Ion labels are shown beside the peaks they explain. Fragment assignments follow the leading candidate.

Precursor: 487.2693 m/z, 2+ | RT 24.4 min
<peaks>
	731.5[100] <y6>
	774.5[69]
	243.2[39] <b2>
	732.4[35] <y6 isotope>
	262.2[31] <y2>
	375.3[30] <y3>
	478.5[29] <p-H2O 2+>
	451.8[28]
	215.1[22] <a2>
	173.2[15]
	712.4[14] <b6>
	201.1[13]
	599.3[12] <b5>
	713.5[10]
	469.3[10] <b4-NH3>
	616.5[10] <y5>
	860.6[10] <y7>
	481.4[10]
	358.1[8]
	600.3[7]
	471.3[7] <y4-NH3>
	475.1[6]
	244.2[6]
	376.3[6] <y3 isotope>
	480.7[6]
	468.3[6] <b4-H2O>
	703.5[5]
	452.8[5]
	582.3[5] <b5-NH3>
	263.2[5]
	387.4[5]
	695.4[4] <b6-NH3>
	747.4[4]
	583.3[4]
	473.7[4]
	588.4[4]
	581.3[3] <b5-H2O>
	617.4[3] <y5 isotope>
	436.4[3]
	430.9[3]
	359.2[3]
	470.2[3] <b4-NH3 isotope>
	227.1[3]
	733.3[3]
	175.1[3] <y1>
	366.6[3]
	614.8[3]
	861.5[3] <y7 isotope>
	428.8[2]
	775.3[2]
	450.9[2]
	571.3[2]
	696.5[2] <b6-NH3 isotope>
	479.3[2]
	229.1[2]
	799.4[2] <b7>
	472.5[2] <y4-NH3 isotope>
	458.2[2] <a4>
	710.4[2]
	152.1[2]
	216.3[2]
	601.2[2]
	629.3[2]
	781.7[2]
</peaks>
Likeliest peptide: LEDQLISR
Reliability: confident
Chemical formula: C41H72N12O15 | Error: +0.0 ppm | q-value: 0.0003 | Neutral mass: 972.524 Da | Order not fixed by the main ion series: Q4-L5

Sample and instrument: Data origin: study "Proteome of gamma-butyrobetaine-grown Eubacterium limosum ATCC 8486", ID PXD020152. This one is from Eubacterium limosum. Sample conditions: strain: ATCC 8486; genome: CP019962.1; material: cells; treatment: gamma-butyrobetaine as growth substrate; dose: 50 mM; medium: defined anaerobic low salt medium. Digestion of the proteins employed trypsin. The mass spectrometer used for acquisition was Orbitrap Fusion. MS2 resolution: low (0.5 m/z tolerance).